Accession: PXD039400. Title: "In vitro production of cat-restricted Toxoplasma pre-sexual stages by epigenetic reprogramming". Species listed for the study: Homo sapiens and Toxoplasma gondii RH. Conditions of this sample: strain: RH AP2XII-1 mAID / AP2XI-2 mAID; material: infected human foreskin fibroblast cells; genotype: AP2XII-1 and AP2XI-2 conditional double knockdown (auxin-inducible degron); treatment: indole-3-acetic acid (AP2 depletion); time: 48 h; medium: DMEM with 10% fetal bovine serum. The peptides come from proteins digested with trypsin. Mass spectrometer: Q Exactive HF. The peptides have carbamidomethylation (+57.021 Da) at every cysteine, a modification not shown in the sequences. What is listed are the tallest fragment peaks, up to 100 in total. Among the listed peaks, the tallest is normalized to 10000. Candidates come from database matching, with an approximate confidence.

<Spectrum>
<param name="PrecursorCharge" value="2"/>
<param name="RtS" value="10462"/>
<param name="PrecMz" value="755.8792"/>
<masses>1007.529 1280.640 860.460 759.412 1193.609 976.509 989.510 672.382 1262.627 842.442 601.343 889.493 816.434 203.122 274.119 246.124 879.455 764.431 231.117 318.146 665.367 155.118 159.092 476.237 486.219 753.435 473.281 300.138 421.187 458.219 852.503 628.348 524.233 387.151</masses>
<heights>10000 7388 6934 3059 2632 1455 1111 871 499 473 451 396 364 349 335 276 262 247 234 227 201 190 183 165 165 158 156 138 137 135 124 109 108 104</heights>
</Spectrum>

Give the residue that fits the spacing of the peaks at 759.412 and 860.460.
Delta = 101.048; match: threonine (T) (residue mass 101.048).

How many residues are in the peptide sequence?
Its length is 13 residues.

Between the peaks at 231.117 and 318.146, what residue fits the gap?
A gap of 87.029 fits serine (S), residue mass 87.032.

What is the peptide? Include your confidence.
VMSWFTSAQNAIR (prob. 99%)

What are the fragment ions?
[(159.092, "imm W"), (203.122, "a2+"), (231.117, "b2+"), (246.124, "int SW-CO"), (274.119, "int SW"), (300.138, "b3-H2O+"), (318.146, "b3+"), (421.187, "int SWF"), (473.281, "y4+"), (486.219, "b4-H2O+"), (601.343, "y5+"), (672.382, "y6+"), (759.412, "y7+"), (842.442, "y8-H2O+"), (860.460, "y8+"), (989.510, "y9-H2O+"), (1007.529, "y9+"), (1193.609, "y10+"), (1262.627, "y11-H2O+"), (1280.640, "y11+")]

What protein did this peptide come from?
Rhoptry kinase family protein ROP42 (Incomplete catalytic triad) (BN1205_038540, A0A0F7URY1, Toxoplasma gondii), residues 91 to 103 (shared; other genes: 1).